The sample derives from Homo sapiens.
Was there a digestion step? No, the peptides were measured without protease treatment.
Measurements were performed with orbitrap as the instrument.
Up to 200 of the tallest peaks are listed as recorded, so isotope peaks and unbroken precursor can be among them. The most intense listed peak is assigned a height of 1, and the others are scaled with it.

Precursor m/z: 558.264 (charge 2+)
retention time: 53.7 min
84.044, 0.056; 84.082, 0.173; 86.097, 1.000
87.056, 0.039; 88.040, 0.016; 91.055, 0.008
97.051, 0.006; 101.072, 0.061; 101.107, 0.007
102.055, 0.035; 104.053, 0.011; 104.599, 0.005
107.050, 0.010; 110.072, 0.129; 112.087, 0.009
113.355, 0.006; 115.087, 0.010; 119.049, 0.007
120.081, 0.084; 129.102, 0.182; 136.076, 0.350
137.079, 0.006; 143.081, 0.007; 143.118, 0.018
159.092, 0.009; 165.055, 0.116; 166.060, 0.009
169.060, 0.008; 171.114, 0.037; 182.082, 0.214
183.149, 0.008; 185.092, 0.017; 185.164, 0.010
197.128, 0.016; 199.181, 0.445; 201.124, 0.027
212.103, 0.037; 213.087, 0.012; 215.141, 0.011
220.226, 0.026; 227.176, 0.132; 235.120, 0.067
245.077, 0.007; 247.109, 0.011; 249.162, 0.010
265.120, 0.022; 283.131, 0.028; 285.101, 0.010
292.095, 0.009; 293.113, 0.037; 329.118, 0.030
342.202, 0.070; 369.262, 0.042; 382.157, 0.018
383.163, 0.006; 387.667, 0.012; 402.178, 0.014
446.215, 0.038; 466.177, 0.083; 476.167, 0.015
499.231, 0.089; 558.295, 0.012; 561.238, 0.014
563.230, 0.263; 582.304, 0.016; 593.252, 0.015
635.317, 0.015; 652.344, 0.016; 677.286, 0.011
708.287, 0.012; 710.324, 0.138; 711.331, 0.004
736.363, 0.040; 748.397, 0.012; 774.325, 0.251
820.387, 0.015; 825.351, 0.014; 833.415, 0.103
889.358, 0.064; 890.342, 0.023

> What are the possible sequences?
LLDPNPHM[Oxidation]Y (confidence 0.99)

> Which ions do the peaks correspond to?
  86.097 immonium L/I
  87.056 immonium N
  88.040 immonium D
  104.053 immonium M
  110.072 immonium H
  136.076 immonium Y
  137.079 immonium Y iso1
  182.082 y1
  185.092 internal-DP-CO
  199.181 a2
  212.103 internal-PN
  213.087 internal-DP
  227.176 b2
  235.120 internal-PH
  265.120 y2-CH4SO
  285.101 internal-HM[Oxidation]
  329.118 y2
  342.202 b3
  382.157 internal-PHM[Oxidation]
  383.163 internal-PHM[Oxidation] iso1
  387.667 y6²⁺
  402.178 y3-CH4SO
  446.215 internal-PNPH
  466.177 y3
  499.231 y4-CH4SO
  563.230 y4
  593.252 internal-PNPHM[Oxidation]
  710.324 y6-CH4SO
  711.331 y6-CH4SO iso1
  774.325 y6
  825.351 y7-CH4SO
  889.358 y7

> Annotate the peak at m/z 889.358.
The m/z 889.358 peak is y7, meaning the last 7 residues (DPNPHMY), charge 1+.

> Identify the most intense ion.
m/z: 86.097 | Ion: immonium L/I | Description: the immonium ion of leucine or isoleucine

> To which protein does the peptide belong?
Regulator of G-protein signaling 17 (RGS17, Q9UGC6), residues 163 to 171.

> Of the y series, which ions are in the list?
y1, y2, y3, y4, y6 and y7.